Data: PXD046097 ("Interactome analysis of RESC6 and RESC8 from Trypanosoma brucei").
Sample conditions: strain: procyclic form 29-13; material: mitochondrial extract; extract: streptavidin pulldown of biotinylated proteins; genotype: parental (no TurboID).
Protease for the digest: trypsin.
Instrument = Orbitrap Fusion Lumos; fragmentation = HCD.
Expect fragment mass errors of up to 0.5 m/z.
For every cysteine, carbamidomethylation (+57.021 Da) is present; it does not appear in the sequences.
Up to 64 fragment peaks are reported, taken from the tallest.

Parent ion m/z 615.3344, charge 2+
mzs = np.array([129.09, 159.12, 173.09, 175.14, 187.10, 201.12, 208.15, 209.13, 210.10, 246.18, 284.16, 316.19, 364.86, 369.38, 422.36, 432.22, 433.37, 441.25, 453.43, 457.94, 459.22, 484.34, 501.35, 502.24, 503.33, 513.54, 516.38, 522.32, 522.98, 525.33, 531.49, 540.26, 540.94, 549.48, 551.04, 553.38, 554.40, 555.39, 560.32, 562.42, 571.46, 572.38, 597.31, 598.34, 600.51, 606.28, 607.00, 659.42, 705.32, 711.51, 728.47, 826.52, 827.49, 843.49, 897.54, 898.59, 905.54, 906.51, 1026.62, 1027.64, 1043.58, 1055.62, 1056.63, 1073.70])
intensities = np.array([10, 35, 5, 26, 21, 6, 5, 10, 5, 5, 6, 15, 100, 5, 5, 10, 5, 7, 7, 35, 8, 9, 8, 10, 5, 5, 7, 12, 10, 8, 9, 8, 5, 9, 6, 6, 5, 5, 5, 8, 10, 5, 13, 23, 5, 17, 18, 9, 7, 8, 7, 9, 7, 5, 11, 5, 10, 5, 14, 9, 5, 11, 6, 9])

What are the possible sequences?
{"MPSADVIELVR": "probable, 95%"}

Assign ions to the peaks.
364.86 (y(6)^2) | 457.94 (y(8)^2) | 175.14 (y(1)) | 606.28 (prec-H2O^2) | 316.19 (b(3)) | 897.54 (y(8)-NH3) | 1055.62 (b(10)) | 502.24 (b(5)) | 826.52 (y(7)-NH3) | 484.34 (b(5)-H2O) | 711.51 (y(6)-NH3) | 501.35 (y(9)^2) | 728.47 (y(6)) | 516.38 (y(4)) | 1056.63 (b(10) isotope) | 201.12 (a(2)) | 898.59 (y(8)-NH3 isotope)

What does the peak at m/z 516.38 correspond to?
The peak at m/z 516.38 belongs to y(4), i.e. the last 4 residues (ELVR), charge 1+.

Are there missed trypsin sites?
None were missed.

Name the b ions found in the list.
b3, b5 and b10.